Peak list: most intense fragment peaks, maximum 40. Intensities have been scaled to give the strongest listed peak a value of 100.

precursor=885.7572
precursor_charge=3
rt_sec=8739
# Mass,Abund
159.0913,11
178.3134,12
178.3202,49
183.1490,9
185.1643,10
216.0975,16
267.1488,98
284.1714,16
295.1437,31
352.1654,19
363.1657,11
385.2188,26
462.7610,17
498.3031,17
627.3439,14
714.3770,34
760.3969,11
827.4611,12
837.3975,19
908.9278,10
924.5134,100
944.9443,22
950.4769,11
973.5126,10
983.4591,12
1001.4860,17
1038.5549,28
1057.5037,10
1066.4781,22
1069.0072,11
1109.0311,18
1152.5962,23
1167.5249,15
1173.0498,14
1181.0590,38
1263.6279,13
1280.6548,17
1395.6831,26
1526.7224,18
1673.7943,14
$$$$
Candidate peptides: {"FFGSSQLSQFMDQNNPLSEITHK": 0.99}
Chemical formula: C117H175N31O38S
Monoisotopic mass: 2654.2435 Da
Error: +2.4 ppm
Matched intensity: 75%
Cleavages seen: 18 of 22
Order taken from the database: S5-Q6, S8-Q9, H22-K23
Fragment matches: {"216.10": "internal SQ", "267.15": "a2", "284.17": "y2", "295.14": "b2", "352.17": "b3", "363.17": "internal SQF", "385.22": "y3", "462.76": "y8++", "498.30": "y4", "627.34": "y5", "714.38": "y6", "827.46": "y7", "837.40": "y14++", "924.51": "y8", "944.94": "y16++", "1001.49": "y17++", "1038.55": "y9", "1109.03": "y19++", "1152.60": "y10", "1181.06": "y21++", "1263.63": "y11-NH3", "1280.65": "y11", "1395.68": "y12", "1526.72": "y13", "1673.79": "y14"}

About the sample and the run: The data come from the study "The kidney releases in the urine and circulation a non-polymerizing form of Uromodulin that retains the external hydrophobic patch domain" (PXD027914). The sample: organism: Homo sapiens; method: Orbitrap Fusion Lumos, trypsin digest, EThcD. Digestion enzyme: trypsin. These are HCD spectra.